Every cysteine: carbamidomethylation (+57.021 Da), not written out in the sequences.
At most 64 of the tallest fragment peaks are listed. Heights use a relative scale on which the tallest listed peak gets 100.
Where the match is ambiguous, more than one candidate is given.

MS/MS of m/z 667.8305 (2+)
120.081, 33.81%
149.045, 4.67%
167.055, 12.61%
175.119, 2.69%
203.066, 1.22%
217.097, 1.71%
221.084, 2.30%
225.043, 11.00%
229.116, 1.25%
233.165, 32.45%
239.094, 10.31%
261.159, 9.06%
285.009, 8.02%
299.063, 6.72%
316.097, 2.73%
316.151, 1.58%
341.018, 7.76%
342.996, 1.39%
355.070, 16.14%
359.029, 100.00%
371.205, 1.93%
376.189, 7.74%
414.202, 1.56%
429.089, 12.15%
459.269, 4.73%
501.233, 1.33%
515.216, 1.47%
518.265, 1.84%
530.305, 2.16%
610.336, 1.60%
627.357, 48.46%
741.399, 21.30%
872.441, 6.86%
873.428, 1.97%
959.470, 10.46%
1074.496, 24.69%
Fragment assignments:
175.12 → y1
459.27 → y4
530.31 → y5
627.36 → y6
741.40 → y7
371.21 → y7(2+)
872.44 → y8
959.47 → y9
1074.50 → y10
261.16 → b2
376.19 → b3
610.34 → y6-NH3
233.17 → a2
203.07 → internal DS
229.12 → internal LD
316.15 → internal LDS
120.08 → Imm-F
ID: FLDSMNPAANVR
Confidence: very high, 99%
Mods: none | Calculated monoisotopic mass: 1333.6449 Da | Mass error: +1.2 ppm | Explained intensity: 51% | Bond coverage: 8 of 11 | Observed mass: 1333.646 Da

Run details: Sample conditions: organism: Medusavirus; material: purified virus particles; extract: whole virion proteins, tryptic digest; genome: AP018495. enzyme=trypsin. Acquisition was done on Q Exactive Plus.